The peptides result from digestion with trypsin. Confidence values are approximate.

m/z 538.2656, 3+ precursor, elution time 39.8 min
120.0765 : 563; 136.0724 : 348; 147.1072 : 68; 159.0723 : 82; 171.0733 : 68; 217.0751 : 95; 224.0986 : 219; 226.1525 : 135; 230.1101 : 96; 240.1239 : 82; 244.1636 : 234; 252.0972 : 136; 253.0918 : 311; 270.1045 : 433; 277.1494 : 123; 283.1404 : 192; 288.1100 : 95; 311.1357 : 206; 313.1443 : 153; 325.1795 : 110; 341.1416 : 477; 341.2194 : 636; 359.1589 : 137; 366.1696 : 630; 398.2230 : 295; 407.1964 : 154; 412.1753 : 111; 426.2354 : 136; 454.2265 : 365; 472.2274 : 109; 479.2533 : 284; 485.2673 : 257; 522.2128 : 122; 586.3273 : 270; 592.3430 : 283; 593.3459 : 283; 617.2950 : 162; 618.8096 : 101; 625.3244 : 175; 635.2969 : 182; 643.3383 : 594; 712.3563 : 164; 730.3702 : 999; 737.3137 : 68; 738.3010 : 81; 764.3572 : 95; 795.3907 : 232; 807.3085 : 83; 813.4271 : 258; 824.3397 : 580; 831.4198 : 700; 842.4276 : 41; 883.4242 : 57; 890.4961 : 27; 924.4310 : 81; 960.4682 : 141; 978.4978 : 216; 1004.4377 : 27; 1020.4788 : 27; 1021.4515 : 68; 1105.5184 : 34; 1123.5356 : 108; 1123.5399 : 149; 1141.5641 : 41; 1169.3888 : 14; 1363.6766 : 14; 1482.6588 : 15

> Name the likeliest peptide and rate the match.
ESAAIYFTSGTSGPPK
Estimated confidence: very strong, 99%
Next best: none

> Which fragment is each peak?
244.16: y2
270.10: b3-18
341.14: b4-18
341.22: y3
359.16: b4
454.23: b5-18
485.27: y5
586.33: y6
617.30: b6-18
618.81: y12-18^2+
625.32: y7-18
635.30: b6
643.34: y7
712.36: y8-18
730.37: y8
764.36: b7-18
831.42: y9
883.42: b8
960.47: y10-18
978.50: y10
1123.54: y11-18
1141.56: y11

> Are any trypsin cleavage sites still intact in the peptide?
No site was missed.

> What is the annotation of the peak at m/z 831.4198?
m/z 831.4198 represents y9, namely the last 9 residues (TSGTSGPPK), charge 1+.

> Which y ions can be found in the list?
y2, y3, y5, y6, y7, y8, y9, y10 and y11.

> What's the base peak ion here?
It is y8 at m/z 730.3702: the last 8 residues (SGTSGPPK), charge 1+.